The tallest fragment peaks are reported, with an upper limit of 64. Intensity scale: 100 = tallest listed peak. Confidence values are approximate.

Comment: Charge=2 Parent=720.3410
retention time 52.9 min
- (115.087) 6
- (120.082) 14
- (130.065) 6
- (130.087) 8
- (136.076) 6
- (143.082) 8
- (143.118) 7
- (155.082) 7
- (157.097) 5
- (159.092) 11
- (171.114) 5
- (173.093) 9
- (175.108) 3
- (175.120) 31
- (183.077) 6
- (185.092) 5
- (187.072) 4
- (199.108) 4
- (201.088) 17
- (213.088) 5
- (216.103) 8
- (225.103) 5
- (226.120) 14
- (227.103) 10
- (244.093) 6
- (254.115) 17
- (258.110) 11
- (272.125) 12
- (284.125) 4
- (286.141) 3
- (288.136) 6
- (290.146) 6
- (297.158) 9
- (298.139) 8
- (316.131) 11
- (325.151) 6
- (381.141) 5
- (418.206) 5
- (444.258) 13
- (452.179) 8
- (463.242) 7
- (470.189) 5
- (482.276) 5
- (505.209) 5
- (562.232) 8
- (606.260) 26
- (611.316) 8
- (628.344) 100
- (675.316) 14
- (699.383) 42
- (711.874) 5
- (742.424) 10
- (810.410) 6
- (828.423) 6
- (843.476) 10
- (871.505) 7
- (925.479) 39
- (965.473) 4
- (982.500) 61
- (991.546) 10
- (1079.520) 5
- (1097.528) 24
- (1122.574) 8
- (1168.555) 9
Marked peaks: [(175.12, "y1+ +R"), (290.15, "y2+ +D"), (418.21, "y3+ +Q"), (628.34, "y5+ +PL"), (699.38, "y6+ +A"), (828.42, "y7+ +E"), (925.48, "y8+ +P"), (463.24, "y8++"), (982.50, "y9+ +G"), (1097.53, "y10+ +D"), (1168.56, "y11+ +A"), (201.09, "b2+ +EA"), (272.13, "b3+ +A"), (611.32, "y5-NH3+"), (810.41, "y7-H2O+"), (965.47, "y9-NH3+"), (1079.52, "y10-H2O+"), (183.08, "b2-H2O+"), (254.12, "b3-H2O+"), (325.15, "b4-H2O+"), (173.09, "a2+"), (115.09, "int(AA-CO)"), (143.08, "int(AA)"), (155.08, "int(GP)"), (187.07, "int(AD)"), (199.11, "int(PE-CO)"), (227.10, "int(PE)"), (244.09, "int(QD)"), (258.11, "int(AAD)"), (284.13, "int(GPE)"), (298.14, "int(PEA)")]
Ranking:
#1 EAAADGPEAPLQDR | high
Modifications: none | Formula: C59H94N18O24 | Calculated mass: 1438.6688 Da | Mass error: -1.0 ppm | Protein match: Archaemetzincin-1 (AMZ1, Q400G9) | Protein positions: 228-241 | Stretches of unproven order: E1-A2, P10-L11

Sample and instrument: Sample: Homo sapiens. Which fragmentation method? HCD.